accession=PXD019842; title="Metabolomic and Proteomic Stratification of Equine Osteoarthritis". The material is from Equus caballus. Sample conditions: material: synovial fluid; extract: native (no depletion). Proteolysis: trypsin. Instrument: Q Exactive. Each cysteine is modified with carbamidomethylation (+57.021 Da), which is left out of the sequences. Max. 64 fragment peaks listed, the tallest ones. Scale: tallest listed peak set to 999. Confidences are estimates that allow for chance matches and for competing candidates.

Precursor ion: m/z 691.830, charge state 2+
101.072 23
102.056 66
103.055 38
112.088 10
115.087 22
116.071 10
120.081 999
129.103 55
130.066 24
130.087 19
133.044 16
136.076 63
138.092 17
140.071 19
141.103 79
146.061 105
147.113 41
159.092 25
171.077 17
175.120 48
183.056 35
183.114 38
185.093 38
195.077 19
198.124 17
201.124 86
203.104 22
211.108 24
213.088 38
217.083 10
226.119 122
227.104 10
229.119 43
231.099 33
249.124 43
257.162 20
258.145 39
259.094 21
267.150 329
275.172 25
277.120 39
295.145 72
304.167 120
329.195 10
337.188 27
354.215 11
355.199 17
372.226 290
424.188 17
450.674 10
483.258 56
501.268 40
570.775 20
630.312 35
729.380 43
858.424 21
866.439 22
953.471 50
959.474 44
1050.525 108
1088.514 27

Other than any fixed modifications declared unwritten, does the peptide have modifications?
Yes - deamidation on Q5.

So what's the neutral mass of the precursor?
1381.645 Da, which is the difference m/z − 1.00728 multiplied by 2.

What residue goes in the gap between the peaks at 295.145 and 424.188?
Here the gap is 129.043, a match for glutamate (E) with its residue mass of 129.043.

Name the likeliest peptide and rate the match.
FFETQ(deam)VEEPQK
How sure: 99%

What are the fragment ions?
101.07 is immonium Q, 102.06 is immonium E, 120.08 is immonium F, 129.10 is y_1-H2O, 130.09 is y_1-NH3, 147.11 is y_1, 198.12 is PQ-CO internal, 201.12 is Q(deam)V-CO internal, 203.10 is ET-CO internal, 213.09 is ET-H2O internal, 226.12 is PQ internal, 227.10 is EP internal, 229.12 is Q(deam)V internal, 231.10 is ET internal, 249.12 is FE-CO internal, 257.16 is y_2-H2O, 258.15 is y_2-NH3, 259.09 is EE internal, 267.15 is a_2, 275.17 is y_2, 277.12 is FE internal, 295.15 is b_2, 354.22 is y_3-H2O, 355.20 is y_3-NH3, 372.23 is y_3, 424.19 is b_3, 483.26 is y_4-H2O, 501.27 is y_4, 630.31 is y_5, 729.38 is y_6, 858.42 is y_7, 959.47 is y_8, 1088.51 is y_9

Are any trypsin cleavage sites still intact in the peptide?
None.

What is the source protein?
Fetuin B (FETUB, F6RRV1), residues 262 to 272.

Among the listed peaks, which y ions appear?
y1, y2, y3, y4, y5, y6, y7, y8 and y9.